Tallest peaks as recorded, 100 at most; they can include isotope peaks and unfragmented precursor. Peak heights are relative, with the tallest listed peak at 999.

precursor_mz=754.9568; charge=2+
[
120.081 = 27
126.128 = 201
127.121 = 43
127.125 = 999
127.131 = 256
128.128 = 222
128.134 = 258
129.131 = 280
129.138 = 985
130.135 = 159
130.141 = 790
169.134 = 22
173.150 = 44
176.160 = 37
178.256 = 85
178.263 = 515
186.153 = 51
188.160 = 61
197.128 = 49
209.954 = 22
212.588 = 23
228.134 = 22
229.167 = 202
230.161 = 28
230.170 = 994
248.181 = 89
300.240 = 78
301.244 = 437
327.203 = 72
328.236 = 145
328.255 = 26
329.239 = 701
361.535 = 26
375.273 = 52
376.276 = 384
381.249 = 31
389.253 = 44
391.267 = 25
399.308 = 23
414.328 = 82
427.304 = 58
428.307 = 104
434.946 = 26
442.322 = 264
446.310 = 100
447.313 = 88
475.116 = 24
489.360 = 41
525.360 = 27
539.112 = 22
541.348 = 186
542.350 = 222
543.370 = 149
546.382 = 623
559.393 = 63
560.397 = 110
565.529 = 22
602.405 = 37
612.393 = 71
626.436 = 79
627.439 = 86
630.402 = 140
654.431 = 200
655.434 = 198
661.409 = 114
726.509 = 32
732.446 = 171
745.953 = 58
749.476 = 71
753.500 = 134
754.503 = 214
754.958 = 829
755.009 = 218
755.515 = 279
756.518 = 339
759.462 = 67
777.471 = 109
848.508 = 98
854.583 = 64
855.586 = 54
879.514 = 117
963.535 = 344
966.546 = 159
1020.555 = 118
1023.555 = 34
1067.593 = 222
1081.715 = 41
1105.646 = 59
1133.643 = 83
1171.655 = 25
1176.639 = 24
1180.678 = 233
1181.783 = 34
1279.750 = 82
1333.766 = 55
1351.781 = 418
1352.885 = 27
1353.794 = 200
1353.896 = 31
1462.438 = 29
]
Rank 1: [TMT6plex]-VITSFADGLK[TMT6plex]
P(correct): 0.99
Close rivals: -
Error: -1.7 ppm; Explained intensity: 66%; Cleavages seen: 9 of 9; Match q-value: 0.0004; Observed mass: 1507.899 Da; Order not fixed by the main ion series: none
Fragment annotation: 127.125: tag reporter; 230.170: cleaved tag; 129.138: tag reporter; 754.958: precursor^2; 130.141: tag reporter; 329.239: b1; 546.382: y3; 301.244: a1; 376.276: y1; 963.535: b7; 129.131: tag reporter; 442.322: b2; 128.134: tag reporter; 127.131: tag reporter; 1180.678: y9; 1067.593: y8; 128.128: tag reporter; 126.128: tag reporter; 732.446: y5; 966.546: y7; 130.135: tag reporter; 543.370: b3; 630.402: b4; 1020.555: b8; 879.514: y6; 661.409: y4; 777.471: b5; 848.508: b6; 1133.643: b9; 414.328: a2; 612.393: b4-H2O; 749.476: a5; 759.462: b5-H2O; 1105.646: a9; 745.953: precursor-H2O^2; 127.121: tag reporter; 489.360: y2; 602.405: a4; 120.081: imm. F; 525.360: b3-H2O
Probably mixed in: [TMT6plex]-VVNIVPVIAK[TMT6plex], 2+, precursor 755.51. Ions: 428.307: b2; 447.313: y2; 542.350: b3; 560.397: y3; 655.434: b4; 754.503: b5; 756.518: y5; 855.586: y6; 1181.783: y9

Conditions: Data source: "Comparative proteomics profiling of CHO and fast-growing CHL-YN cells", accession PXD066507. Sample organism: Cricetulus griseus. Proteolysis: trypsin. Mass spectrometer: Orbitrap Fusion Lumos. Fragmentation method: HCD.